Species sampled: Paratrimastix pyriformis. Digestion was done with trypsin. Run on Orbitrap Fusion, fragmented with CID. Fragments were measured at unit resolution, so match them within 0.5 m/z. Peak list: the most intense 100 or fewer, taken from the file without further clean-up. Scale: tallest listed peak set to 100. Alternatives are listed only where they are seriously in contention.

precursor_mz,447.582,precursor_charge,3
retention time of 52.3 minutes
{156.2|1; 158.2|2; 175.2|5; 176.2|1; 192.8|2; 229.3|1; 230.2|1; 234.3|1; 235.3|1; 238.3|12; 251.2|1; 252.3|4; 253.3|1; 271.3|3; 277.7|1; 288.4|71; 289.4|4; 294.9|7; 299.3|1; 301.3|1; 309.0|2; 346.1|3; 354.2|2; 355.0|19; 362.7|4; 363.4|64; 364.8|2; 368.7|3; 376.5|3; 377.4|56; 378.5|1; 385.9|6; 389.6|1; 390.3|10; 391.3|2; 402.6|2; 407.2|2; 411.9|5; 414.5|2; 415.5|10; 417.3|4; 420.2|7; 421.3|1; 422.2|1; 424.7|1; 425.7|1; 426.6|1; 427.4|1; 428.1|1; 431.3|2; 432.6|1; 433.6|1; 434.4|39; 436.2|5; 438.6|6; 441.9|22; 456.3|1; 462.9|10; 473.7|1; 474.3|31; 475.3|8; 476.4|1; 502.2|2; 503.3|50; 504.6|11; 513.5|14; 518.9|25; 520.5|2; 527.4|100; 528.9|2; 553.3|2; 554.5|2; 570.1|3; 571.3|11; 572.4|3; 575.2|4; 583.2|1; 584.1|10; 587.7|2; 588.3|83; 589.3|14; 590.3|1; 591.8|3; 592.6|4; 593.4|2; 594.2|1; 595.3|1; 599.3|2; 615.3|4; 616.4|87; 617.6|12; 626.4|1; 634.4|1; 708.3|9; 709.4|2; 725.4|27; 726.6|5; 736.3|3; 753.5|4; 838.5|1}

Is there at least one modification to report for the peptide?
Yes, specifically a TMT 6/10/11-plex tag on the N-terminus and carbamidomethylation on C1.

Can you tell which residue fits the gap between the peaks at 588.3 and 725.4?
They sit 137.1 apart, and that matches histidine (H) (residue mass 137.1).

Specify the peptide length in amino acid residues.
Peptide length = 9 residues.

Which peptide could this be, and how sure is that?
- [TMT6plex]-C[Carbamidomethyl]IIHNGELR, 0.99

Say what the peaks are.
  175.2 y1
  288.4 y2
  294.9 y5^2
  363.4 y6^2
  377.4 b4^2
  390.3 b1
  391.3 b1 isotope
  417.3 y3
  434.4 b5^2
  441.9 parent-H2O^3
  462.9 b6^2
  474.3 y4
  503.3 b2
  527.4 b7^2
  584.1 b8^2
  588.3 y5
  589.3 y5 isotope
  616.4 b3
  725.4 y6
  753.5 b4

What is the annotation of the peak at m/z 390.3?
m/z 390.3 is b1: the first residue (C), charge 1+.

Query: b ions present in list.
b1, b2, b3, b4, b5, b6, b7 and b8.

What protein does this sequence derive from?
NAD(P) transhydrogenase, mitochondrial (PAPYR_8461, B0F474), residues 899 to 907.

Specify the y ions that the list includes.
y1, y2, y3, y4, y5 and y6.